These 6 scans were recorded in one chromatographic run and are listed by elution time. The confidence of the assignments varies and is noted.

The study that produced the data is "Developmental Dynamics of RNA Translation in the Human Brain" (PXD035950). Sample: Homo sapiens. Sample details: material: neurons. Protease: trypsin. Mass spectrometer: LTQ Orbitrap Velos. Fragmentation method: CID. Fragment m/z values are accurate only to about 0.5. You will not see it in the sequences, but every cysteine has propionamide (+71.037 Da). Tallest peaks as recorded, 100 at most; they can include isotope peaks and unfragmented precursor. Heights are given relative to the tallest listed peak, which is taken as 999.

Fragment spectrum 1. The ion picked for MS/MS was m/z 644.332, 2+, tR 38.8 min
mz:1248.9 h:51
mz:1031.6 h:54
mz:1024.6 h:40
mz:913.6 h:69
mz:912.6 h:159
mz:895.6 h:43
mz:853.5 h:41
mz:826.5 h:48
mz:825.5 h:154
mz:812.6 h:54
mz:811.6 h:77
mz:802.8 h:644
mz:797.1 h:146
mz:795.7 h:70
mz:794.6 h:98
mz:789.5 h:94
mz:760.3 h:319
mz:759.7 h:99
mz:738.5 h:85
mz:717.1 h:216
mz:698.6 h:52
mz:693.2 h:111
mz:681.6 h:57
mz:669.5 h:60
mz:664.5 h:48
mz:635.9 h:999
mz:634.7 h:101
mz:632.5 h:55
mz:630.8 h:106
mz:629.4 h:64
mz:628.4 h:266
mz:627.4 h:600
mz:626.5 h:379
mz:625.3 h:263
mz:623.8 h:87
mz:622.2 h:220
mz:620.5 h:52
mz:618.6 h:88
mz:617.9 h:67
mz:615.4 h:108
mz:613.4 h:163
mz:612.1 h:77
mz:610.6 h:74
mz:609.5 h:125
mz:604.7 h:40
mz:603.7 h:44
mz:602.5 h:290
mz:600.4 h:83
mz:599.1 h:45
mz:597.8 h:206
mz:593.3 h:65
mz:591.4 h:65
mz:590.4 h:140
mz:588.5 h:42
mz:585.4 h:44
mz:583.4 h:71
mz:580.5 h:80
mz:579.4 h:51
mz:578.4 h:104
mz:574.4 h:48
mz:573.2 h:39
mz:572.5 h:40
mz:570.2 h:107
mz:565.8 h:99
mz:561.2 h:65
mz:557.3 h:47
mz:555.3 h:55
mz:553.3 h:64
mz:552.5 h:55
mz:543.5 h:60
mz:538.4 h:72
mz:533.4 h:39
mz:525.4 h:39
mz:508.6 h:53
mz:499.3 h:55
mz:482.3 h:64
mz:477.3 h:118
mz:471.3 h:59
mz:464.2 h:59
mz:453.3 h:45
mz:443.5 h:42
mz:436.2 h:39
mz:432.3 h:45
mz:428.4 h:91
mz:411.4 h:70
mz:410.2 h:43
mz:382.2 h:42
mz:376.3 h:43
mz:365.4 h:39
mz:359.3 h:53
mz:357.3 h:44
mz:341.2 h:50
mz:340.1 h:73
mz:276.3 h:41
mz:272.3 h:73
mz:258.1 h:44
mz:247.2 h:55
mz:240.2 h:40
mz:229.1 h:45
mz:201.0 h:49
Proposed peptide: QKLEAQLTENN
Reliability: 99%
Alternatives: -
Formula: C53H90N16O21 | Matched intensity: 15% | Bonds covered: 8 of 10 | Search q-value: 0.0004 | Species: Homo sapiens | Peptide ends: one end was not made by the enzyme
Peak assignments: 912.6 -> b8, 590.4 -> y5, 477.3 -> y4, 578.4 -> b10++, 794.6 -> b7-NH3, 789.5 -> y7, 580.5 -> y10++, 811.6 -> b7, 913.6 -> b8 isotope, 591.4 -> y5 isotope, 482.3 -> b4-NH3, 471.3 -> a4, 247.2 -> y2, 499.3 -> b4, 552.5 -> b5-H2O, 1031.6 -> y9, 698.6 -> b6, 895.6 -> b8-NH3, 376.3 -> y3, 1024.6 -> b9-NH3, 240.2 -> b2-NH3

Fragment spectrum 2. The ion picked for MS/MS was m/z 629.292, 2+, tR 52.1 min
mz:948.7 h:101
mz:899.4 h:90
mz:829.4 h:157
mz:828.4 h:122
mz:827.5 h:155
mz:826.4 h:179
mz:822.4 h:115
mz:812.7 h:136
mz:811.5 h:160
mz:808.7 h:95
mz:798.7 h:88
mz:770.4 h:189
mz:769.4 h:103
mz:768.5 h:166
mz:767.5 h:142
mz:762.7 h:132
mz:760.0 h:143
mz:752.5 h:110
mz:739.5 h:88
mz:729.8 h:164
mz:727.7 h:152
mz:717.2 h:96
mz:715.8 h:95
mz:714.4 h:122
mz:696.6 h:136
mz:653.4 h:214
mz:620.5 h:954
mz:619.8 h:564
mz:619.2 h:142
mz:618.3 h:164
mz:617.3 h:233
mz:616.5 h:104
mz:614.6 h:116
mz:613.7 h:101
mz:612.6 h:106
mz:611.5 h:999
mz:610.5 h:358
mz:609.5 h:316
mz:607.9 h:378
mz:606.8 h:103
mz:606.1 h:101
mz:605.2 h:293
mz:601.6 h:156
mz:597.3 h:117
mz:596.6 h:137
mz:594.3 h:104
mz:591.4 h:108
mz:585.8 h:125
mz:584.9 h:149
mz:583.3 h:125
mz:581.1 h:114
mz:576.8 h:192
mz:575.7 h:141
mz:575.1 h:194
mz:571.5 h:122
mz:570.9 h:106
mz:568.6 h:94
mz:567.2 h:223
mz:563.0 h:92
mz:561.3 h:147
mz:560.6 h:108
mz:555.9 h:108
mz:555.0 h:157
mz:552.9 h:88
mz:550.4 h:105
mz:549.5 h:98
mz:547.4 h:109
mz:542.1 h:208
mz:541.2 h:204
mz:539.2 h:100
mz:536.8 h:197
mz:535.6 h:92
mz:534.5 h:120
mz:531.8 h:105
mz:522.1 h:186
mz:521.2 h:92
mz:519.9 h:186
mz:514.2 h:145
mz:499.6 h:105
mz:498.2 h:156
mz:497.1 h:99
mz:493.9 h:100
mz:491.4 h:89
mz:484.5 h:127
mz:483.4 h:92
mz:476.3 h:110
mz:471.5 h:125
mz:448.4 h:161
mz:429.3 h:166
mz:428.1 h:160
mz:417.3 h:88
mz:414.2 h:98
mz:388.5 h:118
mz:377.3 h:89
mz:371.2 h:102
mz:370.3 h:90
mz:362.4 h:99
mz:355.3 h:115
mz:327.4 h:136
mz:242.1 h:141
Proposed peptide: INVYYNEATGN
Reliability: 25%
Alternatives: something else (prob. 75%)
Peak assignments: 620.5 -> precursor-H2O++, 605.2 -> y6, 653.4 -> b5, 768.5 -> y7, 767.5 -> b6, 327.4 -> b3, 769.4 -> y7 isotope, 606.1 -> y6 isotope, 491.4 -> y5

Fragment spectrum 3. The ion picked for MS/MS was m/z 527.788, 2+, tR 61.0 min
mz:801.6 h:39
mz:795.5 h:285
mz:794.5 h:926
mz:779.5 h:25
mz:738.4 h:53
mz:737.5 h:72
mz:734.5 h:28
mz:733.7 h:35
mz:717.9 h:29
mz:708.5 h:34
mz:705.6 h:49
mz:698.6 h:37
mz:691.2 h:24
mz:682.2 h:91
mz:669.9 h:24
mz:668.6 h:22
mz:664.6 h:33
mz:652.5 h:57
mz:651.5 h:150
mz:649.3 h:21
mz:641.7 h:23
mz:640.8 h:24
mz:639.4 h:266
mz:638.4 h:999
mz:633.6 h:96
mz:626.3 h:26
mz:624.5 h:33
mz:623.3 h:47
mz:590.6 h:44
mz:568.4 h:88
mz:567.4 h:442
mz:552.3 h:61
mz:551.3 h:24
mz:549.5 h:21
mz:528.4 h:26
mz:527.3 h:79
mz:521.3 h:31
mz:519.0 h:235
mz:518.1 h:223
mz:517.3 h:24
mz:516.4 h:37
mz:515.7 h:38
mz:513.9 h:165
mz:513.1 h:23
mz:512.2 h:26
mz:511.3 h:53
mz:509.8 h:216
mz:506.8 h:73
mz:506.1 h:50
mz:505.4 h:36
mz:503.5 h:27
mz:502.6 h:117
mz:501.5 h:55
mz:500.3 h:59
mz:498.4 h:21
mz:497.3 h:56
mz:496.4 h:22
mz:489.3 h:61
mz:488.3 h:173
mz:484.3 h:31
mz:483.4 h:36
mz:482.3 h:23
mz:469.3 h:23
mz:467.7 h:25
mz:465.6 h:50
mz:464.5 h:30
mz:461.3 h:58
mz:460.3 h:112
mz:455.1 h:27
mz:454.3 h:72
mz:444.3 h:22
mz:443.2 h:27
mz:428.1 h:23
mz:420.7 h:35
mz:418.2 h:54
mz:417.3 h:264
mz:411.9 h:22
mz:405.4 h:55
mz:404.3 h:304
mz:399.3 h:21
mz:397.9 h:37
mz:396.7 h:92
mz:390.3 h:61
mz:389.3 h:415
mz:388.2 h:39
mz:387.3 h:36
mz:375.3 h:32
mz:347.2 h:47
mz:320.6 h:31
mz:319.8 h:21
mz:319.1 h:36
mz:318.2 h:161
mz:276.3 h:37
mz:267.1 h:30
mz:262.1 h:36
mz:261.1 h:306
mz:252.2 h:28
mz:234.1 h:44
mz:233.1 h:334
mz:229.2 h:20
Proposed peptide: FLGVAYGATR
Reliability: 99%
Alternatives: -
Formula: C49H75N13O13 | Matched intensity: 62% | Bonds covered: 7 of 9 | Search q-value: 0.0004 | Species: Homo sapiens | Peptide ends: one end was not made by the enzyme
Peak assignments: 638.4 -> y6, 794.5 -> y8, 567.4 -> y5, 389.3 -> a4, 233.1 -> a2, 261.1 -> b2, 404.3 -> y4, 795.5 -> y8 isotope, 639.4 -> y6 isotope, 417.3 -> b4, 519.0 -> precursor-H2O++, 488.3 -> b5, 318.2 -> b3, 651.5 -> b6, 568.4 -> y5 isotope, 489.3 -> b5 isotope, 652.5 -> b6 isotope, 405.4 -> y4 isotope, 418.2 -> b4 isotope, 347.2 -> y3, 276.3 -> y2, 708.5 -> b7, 779.5 -> b8, 399.3 -> b4-H2O

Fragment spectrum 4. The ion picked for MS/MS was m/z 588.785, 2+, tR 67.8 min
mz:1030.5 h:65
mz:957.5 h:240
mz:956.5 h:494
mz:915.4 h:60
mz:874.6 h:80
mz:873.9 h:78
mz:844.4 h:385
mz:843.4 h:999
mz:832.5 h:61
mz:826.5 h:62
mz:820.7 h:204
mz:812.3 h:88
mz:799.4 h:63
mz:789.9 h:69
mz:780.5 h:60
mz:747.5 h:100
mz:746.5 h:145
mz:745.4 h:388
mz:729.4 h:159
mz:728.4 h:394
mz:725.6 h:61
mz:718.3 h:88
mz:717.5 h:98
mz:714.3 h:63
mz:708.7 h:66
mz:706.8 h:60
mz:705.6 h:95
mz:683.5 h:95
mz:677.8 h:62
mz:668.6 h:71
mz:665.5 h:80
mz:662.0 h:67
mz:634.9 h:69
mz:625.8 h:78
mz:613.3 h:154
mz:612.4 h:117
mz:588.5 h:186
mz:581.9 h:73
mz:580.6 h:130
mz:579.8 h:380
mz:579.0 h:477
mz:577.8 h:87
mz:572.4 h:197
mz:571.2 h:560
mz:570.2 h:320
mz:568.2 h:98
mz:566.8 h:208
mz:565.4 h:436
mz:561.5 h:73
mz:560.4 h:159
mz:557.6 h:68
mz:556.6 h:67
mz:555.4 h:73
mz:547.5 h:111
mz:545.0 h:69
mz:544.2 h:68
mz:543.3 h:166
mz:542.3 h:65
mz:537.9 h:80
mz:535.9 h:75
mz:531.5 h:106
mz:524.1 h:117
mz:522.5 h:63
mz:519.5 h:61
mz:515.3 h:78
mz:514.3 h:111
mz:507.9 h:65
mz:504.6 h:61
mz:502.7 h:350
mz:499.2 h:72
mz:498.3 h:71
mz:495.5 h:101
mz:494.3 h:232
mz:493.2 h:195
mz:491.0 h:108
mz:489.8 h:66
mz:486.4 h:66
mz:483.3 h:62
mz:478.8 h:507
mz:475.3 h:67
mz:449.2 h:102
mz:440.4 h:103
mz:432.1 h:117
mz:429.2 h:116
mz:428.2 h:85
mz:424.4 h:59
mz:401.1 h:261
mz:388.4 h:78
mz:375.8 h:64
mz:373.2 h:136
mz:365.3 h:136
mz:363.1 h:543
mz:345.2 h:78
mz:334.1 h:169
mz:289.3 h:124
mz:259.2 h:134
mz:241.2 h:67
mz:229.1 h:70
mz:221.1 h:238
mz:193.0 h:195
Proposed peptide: GYIDYAEFAK
Reliability: 99%
Alternatives: -
Formula: C56H77N11O17 | Matched intensity: 32% | Bonds covered: 8 of 9 | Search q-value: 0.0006 | Species: Homo sapiens | Peptide ends: one end was not made by the enzyme
Peak assignments: 843.4 -> y7, 478.8 -> y8++, 956.5 -> y8, 565.4 -> y5, 728.4 -> y6, 844.4 -> y7 isotope, 957.5 -> y8 isotope, 221.1 -> b2, 494.3 -> y4, 729.4 -> y6 isotope, 560.4 -> y9++, 365.3 -> y3, 612.4 -> b5, 449.2 -> b4, 812.3 -> b7, 1030.5 -> b9, 826.5 -> y7-NH3

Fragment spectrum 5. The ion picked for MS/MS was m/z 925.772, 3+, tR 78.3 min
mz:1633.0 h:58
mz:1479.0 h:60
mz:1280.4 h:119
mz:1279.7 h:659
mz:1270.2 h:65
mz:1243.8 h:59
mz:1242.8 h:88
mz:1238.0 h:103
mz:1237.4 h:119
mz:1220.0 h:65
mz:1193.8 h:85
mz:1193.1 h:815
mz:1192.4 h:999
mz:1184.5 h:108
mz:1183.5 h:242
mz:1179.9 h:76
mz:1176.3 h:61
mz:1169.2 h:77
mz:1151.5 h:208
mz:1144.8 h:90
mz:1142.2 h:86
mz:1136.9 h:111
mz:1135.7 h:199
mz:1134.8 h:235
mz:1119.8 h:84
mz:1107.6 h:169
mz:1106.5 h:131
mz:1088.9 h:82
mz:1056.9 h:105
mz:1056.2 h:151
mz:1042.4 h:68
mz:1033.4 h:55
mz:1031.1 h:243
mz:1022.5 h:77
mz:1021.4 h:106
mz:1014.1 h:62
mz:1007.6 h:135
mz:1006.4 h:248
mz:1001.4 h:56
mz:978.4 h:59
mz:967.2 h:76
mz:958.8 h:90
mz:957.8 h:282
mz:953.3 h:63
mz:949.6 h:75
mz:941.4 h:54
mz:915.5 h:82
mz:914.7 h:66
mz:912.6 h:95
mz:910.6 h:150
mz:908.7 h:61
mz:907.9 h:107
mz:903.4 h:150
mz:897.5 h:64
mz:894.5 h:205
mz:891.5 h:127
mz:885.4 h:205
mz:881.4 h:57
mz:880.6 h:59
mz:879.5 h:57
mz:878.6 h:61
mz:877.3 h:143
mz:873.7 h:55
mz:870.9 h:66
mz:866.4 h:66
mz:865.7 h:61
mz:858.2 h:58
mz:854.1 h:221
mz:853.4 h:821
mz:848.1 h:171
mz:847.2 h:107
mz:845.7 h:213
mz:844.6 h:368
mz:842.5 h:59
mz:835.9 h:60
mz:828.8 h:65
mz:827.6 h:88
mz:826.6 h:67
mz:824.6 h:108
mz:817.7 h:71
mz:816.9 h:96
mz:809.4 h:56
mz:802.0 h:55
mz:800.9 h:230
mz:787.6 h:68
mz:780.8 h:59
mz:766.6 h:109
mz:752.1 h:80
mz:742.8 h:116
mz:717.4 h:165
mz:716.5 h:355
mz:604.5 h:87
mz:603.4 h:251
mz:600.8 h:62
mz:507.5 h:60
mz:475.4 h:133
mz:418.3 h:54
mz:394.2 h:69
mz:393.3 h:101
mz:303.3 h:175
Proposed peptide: FACNGTVIEHPEYGEVIQ(deam)LQGDQR
Reliability: 25%
Alternatives: FACN(deam)GTVIEHPEYGEVIQLQGDQR (prob. 15%); FACNGTVIEHPEYGEVIQLQ(deam)GDQR (prob. 5%); something else (prob. 55%)
Positional isomers that this scan does not fully resolve.
Peak assignments, taking the likeliest candidate: 1192.4 -> y21++, 853.4 -> y22+++, 716.5 -> y6, 603.4 -> y5, 1006.4 -> b9 or y17++, 1151.5 -> b20++, 885.4 -> y15++, 303.3 -> y2, 717.4 -> y6 isotope, 1056.2 -> y18++, 475.4 -> y4, 1106.5 -> y19++, 1237.4 -> b22++, 393.3 -> b3, 816.9 -> y14++, 827.6 -> y7-H2O, 604.5 -> y5 isotope, 1142.2 -> b20-H2O++, 1270.2 -> y22-H2O++, 1633.0 -> y14, 418.3 -> y3

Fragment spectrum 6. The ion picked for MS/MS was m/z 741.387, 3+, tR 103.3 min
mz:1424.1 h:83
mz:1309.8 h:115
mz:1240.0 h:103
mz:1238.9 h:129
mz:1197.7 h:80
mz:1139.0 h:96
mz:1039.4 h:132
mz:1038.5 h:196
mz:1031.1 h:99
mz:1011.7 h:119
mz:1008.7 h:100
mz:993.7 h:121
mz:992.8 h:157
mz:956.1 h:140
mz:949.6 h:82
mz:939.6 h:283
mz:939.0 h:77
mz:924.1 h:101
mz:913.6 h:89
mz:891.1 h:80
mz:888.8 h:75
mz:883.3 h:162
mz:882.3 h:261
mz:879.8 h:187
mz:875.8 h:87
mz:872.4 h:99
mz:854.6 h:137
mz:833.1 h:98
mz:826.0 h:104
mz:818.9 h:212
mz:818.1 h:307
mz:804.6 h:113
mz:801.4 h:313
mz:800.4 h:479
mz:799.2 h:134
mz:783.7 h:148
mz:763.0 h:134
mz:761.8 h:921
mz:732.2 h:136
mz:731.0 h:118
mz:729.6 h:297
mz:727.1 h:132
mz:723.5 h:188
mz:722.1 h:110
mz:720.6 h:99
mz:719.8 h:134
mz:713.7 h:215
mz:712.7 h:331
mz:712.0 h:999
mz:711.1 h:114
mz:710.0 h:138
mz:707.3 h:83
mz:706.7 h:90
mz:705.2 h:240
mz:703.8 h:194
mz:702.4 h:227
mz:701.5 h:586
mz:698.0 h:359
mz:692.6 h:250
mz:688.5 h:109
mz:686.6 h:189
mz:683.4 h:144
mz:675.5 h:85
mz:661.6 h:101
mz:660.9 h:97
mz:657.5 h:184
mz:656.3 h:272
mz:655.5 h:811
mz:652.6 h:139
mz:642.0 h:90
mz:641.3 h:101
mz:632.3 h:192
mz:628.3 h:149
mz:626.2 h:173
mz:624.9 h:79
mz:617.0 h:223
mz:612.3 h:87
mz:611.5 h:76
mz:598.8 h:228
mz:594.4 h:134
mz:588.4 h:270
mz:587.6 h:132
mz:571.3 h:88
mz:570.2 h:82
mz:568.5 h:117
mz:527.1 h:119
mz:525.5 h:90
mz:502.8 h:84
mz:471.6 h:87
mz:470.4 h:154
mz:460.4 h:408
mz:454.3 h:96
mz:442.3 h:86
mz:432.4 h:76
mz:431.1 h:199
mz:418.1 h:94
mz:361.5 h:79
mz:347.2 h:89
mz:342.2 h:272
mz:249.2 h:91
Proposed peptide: IM(ox)VAPDKDYFLIVIQNPTE
Reliability: 99%
Alternatives: -
Formula: C102H160N22O31S | Matched intensity: 36% | Bonds covered: 9 of 18 | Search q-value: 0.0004 | Species: Homo sapiens | Peptide ends: one end was not made by the enzyme
Peak assignments: 712.0 -> b12++, 761.8 -> b13++, 655.5 -> b11++, 701.5 -> y6, 800.4 -> y7, 460.4 -> y4, 801.4 -> y7 isotope, 818.1 -> b14++, 588.4 -> y5, 882.3 -> b15++, 702.4 -> y6 isotope, 1038.5 -> b18++, 683.4 -> y6-H2O, 1309.8 -> b11, 249.2 -> y2, 525.5 -> b9++, 913.6 -> y8, 442.3 -> y4-H2O, 939.0 -> b16++